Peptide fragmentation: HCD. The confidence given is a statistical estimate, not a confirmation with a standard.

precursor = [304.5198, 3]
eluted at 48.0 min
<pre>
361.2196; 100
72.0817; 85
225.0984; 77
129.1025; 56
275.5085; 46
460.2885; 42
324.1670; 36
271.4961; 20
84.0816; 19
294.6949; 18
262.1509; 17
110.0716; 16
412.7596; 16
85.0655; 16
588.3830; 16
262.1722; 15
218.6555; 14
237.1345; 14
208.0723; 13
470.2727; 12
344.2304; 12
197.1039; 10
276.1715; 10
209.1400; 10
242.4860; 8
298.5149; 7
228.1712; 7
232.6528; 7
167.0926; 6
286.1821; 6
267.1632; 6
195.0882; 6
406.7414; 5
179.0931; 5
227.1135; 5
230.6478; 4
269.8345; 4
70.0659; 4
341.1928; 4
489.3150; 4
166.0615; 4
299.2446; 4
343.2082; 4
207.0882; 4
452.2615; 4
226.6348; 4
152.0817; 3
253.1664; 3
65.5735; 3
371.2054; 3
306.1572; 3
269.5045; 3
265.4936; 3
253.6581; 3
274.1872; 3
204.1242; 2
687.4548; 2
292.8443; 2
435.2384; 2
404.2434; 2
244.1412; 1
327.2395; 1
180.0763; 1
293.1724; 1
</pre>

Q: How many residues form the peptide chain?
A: It contains 8 residues.

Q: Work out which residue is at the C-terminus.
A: Valine, V.

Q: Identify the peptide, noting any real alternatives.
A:
  SHVKVSRV (confidence 99%)

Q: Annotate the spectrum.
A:
72.0817 imm(V)
84.0816 imm(K-NH3)
110.0716 imm(H)
197.1039 a2+
207.0882 b2-H2O+
209.1400 int(HV-CO)
225.0984 b2+
226.6348 b4++
228.1712 int(VK)
230.6478 y4++
237.1345 int(HV)
244.1412 int(SR)
267.1632 b5-H2O++
274.1872 y2+
275.5085 y7+++
276.1715 b5++
286.1821 y5-NH3++
294.6949 y5++
298.5149 p-H2O+++
306.1572 b3-H2O+
324.1670 b3+
327.2395 int(VKV)
343.2082 y3-H2O+
344.2304 y6++
361.2196 y3+
404.2434 y7-NH3++
412.7596 y7++
435.2384 b4-NH3+
452.2615 b4+
460.2885 y4+
588.3830 y5+
687.4548 y6+